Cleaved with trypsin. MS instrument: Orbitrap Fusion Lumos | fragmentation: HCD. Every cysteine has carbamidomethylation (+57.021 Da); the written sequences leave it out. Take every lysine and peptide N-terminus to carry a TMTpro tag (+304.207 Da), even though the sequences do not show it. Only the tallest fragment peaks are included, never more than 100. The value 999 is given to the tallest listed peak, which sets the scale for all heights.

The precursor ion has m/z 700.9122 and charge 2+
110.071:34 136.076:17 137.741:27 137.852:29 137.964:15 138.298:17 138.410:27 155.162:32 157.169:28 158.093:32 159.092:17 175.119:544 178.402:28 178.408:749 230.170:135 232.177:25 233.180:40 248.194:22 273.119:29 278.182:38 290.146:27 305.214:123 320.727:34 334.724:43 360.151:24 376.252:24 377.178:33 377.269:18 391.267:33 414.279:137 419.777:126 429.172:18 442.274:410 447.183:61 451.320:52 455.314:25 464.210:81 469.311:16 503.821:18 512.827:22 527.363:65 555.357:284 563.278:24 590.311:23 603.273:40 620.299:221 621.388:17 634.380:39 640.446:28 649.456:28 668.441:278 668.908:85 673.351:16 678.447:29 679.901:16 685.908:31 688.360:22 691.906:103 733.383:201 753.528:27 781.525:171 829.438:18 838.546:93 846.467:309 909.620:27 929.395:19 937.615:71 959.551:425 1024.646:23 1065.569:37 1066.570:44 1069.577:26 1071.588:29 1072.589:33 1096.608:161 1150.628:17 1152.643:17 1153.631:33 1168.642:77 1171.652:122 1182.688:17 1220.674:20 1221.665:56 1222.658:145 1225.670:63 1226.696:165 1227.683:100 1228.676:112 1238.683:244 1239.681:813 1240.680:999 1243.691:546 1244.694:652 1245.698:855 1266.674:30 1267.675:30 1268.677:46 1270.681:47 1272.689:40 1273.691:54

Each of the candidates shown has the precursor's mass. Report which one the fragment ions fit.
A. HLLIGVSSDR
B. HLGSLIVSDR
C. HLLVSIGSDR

A, which is HLLIGVSSDR.

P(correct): 0.99
Interpreted peaks:
ion	m/z
y1	175.119
y2	290.146
y3	377.178
y4	464.210
y5	563.278
y6	620.299
y7	733.383
y8	846.467
y9	959.551
b1	442.274
b2	555.357
b3	668.441
b4	781.525
b5	838.546
b5++	419.777
b6	937.615
b6++	469.311
b7	1024.646
b7++	512.827
b9	1226.696
y1-NH3	158.093
y2-NH3	273.119
y3-NH3	360.151
y4-NH3	447.183
y6-NH3	603.273
y8-NH3	829.438
b7-H2O++	503.821
a1	414.279
a2	527.363
a3	640.446
a4	753.528
a6	909.620
p-H2O++	691.906
H immonium	110.071
intact tag	305.214